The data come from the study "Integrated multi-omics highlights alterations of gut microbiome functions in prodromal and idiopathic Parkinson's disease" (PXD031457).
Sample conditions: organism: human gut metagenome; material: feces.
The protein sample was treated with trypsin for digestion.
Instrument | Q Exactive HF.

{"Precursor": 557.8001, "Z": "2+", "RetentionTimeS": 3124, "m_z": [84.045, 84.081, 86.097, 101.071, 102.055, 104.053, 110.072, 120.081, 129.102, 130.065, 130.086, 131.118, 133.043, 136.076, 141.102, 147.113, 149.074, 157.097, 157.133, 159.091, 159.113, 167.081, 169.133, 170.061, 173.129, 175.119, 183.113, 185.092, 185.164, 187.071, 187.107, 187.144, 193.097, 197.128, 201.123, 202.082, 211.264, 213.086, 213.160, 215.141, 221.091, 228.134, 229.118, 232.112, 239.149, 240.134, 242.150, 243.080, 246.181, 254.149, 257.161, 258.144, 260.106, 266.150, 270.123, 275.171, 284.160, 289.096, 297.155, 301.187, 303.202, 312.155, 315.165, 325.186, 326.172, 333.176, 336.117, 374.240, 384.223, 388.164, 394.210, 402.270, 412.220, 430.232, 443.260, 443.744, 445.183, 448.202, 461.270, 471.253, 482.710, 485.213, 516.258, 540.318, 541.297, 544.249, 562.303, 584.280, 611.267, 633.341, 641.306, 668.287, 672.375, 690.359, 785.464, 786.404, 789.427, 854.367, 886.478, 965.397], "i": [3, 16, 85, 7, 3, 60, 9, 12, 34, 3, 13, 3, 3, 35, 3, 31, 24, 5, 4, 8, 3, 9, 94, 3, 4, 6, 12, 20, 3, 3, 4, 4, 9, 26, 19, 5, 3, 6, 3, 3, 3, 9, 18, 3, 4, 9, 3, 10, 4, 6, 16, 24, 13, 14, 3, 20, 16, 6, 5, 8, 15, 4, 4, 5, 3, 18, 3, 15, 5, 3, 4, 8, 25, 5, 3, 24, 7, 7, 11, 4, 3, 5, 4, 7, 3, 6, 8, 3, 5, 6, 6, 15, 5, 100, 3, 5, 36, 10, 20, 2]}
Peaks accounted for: imm(K-NH3) (84.081), imm(L/I) (86.097), y1-H2O (129.102), y1-NH3 (130.086), imm(C(cam)) (133.043), y1 (147.113), a2 (201.123), int. VGA (228.134), b2 (229.118), y2 (246.181), int. PVG (254.149), int. GAC[Carbamidomethyl] (289.096), y3 (303.202), int. DPV (312.155), int. PVGA (325.186), b3 (326.172), int. VGAC[Carbamidomethyl] (388.164), y4 (402.270), y9 2+ (443.744), y5 (562.303), y6 (633.341), y7 (690.359), y8 (789.427), y9 (886.478)
ID: IDPVGAC[Carbamidomethyl]VGVK
Chance of being right: 99%
Modifications: carbamidomethylation on C7 | Monoisotopic mass: 1113.5852 Da | Precursor error: +0.4 ppm | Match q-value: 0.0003 | Observed mass: 1113.586 Da | Order not fixed by the main ion series: I1-D2